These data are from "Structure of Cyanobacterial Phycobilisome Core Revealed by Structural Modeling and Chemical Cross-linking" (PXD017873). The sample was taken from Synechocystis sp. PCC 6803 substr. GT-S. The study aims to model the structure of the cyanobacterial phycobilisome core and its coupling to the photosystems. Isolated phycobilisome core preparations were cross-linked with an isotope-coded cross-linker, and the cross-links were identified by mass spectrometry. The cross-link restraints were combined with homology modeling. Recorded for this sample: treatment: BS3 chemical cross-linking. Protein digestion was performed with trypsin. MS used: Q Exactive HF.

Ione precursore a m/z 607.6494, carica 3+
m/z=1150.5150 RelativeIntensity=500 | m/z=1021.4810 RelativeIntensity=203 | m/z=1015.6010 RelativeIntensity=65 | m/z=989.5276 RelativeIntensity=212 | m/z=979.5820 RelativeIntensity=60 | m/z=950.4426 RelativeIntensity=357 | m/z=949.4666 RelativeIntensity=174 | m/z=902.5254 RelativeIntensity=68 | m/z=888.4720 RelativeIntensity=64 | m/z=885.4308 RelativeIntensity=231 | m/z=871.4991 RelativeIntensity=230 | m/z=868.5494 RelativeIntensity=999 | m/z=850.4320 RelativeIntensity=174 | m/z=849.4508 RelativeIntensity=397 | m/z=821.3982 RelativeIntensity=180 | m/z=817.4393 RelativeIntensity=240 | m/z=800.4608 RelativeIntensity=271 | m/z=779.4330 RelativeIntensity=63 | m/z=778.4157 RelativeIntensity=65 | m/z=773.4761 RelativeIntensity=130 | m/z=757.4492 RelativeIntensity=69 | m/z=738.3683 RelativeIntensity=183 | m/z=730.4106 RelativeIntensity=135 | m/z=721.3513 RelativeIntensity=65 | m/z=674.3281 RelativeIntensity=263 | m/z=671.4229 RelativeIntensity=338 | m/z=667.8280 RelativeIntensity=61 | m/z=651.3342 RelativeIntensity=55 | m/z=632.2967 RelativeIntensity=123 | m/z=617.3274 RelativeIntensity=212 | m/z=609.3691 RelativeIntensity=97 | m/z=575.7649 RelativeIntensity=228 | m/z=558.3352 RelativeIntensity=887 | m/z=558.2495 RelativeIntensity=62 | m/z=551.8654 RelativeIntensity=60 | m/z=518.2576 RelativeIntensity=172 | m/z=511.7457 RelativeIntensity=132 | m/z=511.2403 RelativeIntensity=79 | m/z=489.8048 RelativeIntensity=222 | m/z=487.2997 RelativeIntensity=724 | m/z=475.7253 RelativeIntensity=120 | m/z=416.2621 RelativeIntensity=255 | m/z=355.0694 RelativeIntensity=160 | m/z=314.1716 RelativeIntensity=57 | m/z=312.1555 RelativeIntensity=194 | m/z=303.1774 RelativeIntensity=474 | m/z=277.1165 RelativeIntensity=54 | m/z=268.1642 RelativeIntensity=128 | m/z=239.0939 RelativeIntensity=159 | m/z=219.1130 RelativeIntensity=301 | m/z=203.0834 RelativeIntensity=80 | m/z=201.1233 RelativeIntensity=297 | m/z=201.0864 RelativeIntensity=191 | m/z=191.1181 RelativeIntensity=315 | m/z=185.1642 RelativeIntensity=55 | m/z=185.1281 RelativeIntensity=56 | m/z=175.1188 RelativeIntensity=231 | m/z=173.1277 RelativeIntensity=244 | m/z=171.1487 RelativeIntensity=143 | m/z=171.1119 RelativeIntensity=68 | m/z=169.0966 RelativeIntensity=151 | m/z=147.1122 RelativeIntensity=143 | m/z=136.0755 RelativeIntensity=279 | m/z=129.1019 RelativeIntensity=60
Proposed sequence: RLM(+15.99)QEFEAELAALGAR
Match confidence: 99%
Calculated monoisotopic mass: 1819.9251 Da; Precursor mass error: +0.7 ppm; Bond coverage: 10 of 15; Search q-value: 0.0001; Neutral mass: 1819.926 Da; Order not shown by the fragments: R1-E5, G14-A15
Ion assignments: 171.1119 -> internal LG, 175.1188 -> y1, 185.1281 -> internal LA, 201.0864 -> internal EA, 277.1165 -> internal EF, 303.1774 -> y3, 314.1716 -> internal AEL, 416.2621 -> y4, 475.7253 -> b7^2, 487.2997 -> y5, 511.2403 -> b8^2, 558.3352 -> y6, 575.7649 -> b9^2, 632.2967 -> b10^2, 667.8280 -> b11^2, 671.4229 -> y7, 674.3281 -> b5, 800.4608 -> y8, 821.3982 -> b6, 871.4991 -> y9, 950.4426 -> b7, 1021.4810 -> b8, 1150.5150 -> b9